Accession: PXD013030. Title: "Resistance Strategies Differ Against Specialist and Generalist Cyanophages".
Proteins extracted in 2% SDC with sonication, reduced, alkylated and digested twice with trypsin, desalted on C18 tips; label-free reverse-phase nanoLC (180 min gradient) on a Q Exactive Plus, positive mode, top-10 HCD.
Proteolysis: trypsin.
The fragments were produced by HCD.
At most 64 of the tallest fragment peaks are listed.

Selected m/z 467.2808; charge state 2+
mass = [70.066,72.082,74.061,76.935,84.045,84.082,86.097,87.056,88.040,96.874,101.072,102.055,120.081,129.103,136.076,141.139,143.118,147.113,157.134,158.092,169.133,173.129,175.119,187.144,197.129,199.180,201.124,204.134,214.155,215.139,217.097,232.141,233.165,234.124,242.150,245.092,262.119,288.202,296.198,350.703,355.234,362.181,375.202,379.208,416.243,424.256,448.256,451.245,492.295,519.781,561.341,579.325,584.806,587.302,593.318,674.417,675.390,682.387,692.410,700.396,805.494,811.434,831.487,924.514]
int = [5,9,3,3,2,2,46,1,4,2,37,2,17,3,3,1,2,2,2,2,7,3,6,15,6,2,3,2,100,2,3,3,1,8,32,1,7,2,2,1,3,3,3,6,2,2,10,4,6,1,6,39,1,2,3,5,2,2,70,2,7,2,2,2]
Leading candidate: (cam)-ALLSIFGR
Confidence in the match: 0.85
Modified residues: carbamidomethylation on the N-terminus
Monoisotopic mass: 932.5444 Da
Mass error: +2.9 ppm
Intensity explained: 71%
Measured neutral mass: 932.547 Da
Assignments: 86.097 immonium L/I | 101.072 a1+ | 120.081 immonium F | 158.092 y1-NH3+ | 173.129 internal LS-CO | 175.119 y1+ | 201.124 internal LS | 214.155 a2+ | 232.141 y2+ | 242.150 b2+ | 355.234 b3+ | 362.181 y3-NH3+ | 379.208 y3+ | 424.256 b4-H2O+ | 492.295 y4+ | 579.325 y5+ | 675.390 y6-NH3+ | 692.410 y6+ | 805.494 y7+